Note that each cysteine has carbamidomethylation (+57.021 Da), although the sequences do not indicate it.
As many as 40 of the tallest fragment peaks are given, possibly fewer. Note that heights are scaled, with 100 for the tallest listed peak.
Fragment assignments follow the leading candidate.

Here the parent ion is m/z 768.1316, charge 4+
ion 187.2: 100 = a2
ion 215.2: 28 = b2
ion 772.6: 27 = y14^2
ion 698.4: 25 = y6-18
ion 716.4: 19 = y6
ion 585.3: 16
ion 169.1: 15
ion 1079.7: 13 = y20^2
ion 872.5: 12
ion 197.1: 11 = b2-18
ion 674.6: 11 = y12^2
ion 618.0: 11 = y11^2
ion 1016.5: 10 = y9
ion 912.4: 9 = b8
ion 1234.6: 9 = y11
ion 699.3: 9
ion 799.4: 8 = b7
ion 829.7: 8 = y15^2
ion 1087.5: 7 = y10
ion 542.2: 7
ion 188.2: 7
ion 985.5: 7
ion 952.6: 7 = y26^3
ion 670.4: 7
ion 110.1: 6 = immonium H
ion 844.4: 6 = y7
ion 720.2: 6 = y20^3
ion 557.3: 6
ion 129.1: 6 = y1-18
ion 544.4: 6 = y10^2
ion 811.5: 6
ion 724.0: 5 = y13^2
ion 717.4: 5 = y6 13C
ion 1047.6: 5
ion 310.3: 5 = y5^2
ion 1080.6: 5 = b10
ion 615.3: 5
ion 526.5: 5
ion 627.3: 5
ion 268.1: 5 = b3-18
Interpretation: TLADNFHIPAANM(ox)NPVIFAGDKPEQNTK
Confidence in the match: confident, 99%
Chemical formula: C135H209N37O43S
Calculated mass: 3068.5026 Da
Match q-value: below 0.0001
Observed mass: 3068.497 Da

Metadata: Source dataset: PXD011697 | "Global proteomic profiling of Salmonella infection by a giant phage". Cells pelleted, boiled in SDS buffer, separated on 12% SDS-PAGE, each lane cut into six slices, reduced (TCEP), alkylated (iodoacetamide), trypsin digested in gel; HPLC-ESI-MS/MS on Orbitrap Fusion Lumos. Sample conditions: organism: Salmonella enterica serovar Typhimurium; material: cells; medium: M9CA medium with glucose. Digested with trypsin. The instrument was Orbitrap Fusion Lumos. Fragment masses are of low resolution, good to about 0.5 m/z.